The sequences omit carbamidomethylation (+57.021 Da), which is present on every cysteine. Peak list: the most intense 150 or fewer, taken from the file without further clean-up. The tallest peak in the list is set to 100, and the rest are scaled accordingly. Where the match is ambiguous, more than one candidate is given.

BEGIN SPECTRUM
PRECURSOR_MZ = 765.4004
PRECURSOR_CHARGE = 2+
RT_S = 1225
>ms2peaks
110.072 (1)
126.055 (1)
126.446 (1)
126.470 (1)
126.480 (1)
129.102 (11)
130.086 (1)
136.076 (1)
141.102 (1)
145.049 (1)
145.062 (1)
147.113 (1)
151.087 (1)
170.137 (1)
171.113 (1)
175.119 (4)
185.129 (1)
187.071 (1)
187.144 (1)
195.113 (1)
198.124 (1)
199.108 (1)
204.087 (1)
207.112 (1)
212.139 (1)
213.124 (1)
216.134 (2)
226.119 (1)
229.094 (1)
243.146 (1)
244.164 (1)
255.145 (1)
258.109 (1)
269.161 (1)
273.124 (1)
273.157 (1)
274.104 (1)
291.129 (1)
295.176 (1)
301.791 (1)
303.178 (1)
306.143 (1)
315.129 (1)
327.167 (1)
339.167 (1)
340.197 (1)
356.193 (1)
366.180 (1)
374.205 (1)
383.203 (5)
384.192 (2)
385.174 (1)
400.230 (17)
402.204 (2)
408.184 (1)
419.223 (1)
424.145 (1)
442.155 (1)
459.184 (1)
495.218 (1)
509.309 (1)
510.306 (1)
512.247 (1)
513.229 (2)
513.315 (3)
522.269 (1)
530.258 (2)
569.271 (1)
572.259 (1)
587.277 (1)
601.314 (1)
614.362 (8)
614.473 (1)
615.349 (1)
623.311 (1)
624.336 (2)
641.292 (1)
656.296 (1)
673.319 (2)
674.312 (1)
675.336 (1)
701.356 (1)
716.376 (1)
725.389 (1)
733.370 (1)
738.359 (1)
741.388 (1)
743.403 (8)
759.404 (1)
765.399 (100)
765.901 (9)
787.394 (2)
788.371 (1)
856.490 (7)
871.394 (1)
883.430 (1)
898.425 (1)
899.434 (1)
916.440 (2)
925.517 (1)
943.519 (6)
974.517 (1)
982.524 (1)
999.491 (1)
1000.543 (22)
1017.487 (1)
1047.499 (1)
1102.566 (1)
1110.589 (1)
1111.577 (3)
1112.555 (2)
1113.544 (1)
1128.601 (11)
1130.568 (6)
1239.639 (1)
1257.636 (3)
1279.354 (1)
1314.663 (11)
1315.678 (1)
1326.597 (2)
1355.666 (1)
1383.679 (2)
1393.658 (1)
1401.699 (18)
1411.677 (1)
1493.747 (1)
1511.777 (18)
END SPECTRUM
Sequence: KSGEQGSLETLPGAR
Conf.: very strong
Matched intensity: 82%
Backbone bonds with an ion: 13 of 14
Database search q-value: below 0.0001
Organism: Sordaria macrospora
Fragment assignments: 145.062 int. SG, 175.119 y1, 187.071 int. GE, 198.124 b2-H2O, 199.108 b2-NH3, 216.134 b2, 226.119 int. PGA, 255.145 b3-H2O, 258.109 int. EQ, 273.157 b3, 274.104 int. SGE, 303.178 y3, 315.129 int. GEQ, 374.205 a4, 383.203 y4-NH3, 384.192 b4-H2O, 385.174 b4-NH3, 400.230 y4, 402.204 b4, 512.247 b5-H2O, 513.229 b5-NH3, 513.315 y5, 530.258 b5, 569.271 b6-H2O, 587.277 b6, 614.362 y6, 656.296 b7-H2O, 674.312 b7, 701.356 y14 2+, 725.389 y7-H2O, 743.403 y7, 759.404 a8, 765.399 prec 2+, 765.901 prec 2+ M+1, 787.394 b8, 856.490 y8, 898.425 b9-H2O, 899.434 b9-H2O M+1, 916.440 b9, 925.517 y9-H2O, 943.519 y9, 982.524 y10-H2O, 1000.543 y10, 1017.487 b10, 1110.589 y11-H2O, 1111.577 y11-NH3, 1112.555 b11-H2O, 1113.544 b11-NH3, 1128.601 y11, 1130.568 b11, 1239.639 y12-H2O, 1257.636 y12, 1314.663 y13, 1355.666 b14, 1383.679 y14-H2O, 1401.699 y14

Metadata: Taxon: Sordaria macrospora. Experimental condition: strain: R19027 (wild type); genotype: wild type; genome: PRJNA391581; material: mycelium; time: 7 days; medium: BMM liquid medium; method: trypsin digestion, pH 8. Enzyme: trypsin.